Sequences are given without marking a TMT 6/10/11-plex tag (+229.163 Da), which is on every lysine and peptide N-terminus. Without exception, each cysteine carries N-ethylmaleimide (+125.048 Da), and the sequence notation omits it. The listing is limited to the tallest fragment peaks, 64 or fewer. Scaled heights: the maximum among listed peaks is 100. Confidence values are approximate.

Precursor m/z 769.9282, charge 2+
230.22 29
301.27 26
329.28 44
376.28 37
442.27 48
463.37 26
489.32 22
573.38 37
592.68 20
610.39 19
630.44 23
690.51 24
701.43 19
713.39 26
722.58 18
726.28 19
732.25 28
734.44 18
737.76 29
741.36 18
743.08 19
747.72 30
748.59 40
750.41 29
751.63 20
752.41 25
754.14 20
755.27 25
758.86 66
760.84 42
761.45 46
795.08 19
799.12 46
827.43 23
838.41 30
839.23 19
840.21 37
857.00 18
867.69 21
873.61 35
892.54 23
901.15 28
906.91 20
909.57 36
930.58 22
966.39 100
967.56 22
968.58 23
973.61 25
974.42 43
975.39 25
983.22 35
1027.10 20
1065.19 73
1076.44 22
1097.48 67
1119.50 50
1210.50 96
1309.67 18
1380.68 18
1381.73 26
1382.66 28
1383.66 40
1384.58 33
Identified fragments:
376.28 → y1 +K
463.37 → y2 +S
610.39 → y3 +F
838.41 → y4 +C
909.57 → y5 +A
966.39 → y6 +G
1097.48 → y7 +M
1210.50 → y8 +L
329.28 → b1 +V
442.27 → b2 +L
573.38 → b3 +M
630.44 → b4 +G
701.43 → b5 +A
1076.44 → b7 +CF
301.27 → a1
760.84 → precursor-H2O^2
839.23 → y4 M+1
967.56 → y6 M+1
Matches: {"VLMGACFSK": "firm, 99%"}
PTMs: only the fixed ones
Formula: C64[13C]8H117N13[15N]2O17S2
Calculated mass: 1537.8402 Da
Precursor error: +1.0 ppm
Backbone bonds with an ion: 8 of 8
Species: Mus musculus
Measured neutral mass: 1537.842 Da
Residues the ladder does not order: none

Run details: Origin (species): Mus musculus. Proteins were proteolysed with trypsin. Acquisition details: instrument LTQ Orbitrap Velos, fragmentation CID. Low-resolution MS/MS; allow 0.5 m/z on fragment masses.